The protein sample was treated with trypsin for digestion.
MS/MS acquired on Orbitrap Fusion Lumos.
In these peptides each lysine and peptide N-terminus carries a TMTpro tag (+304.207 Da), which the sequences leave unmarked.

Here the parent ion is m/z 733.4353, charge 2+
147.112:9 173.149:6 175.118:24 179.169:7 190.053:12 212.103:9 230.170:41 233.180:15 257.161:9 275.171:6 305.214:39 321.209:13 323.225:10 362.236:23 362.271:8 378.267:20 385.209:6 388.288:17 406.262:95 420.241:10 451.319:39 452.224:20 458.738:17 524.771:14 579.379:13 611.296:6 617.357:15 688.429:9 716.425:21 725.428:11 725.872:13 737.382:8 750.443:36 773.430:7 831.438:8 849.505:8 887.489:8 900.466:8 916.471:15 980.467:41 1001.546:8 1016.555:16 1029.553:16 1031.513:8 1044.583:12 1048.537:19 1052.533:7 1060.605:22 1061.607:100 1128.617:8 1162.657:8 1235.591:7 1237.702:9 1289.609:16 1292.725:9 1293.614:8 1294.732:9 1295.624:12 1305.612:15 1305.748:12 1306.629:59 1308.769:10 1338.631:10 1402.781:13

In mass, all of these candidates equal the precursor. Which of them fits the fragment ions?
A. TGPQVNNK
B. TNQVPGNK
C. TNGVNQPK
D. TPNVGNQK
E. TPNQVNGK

D, peptide TPNVGNQK. Matched ions (b and y): 3 for A, 3 for B, 3 for C, 9 for D and 5 for E.

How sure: probable, 95%
Annotation: 451.319 is y1; 579.379 is y2; 750.443 is y4; 849.505 is y5; 1060.605 is y7; 406.262 is b1; 617.357 is b3; 716.425 is b4; 887.489 is b6; 378.267 is a1; 688.429 is a4; 305.214 is intact tag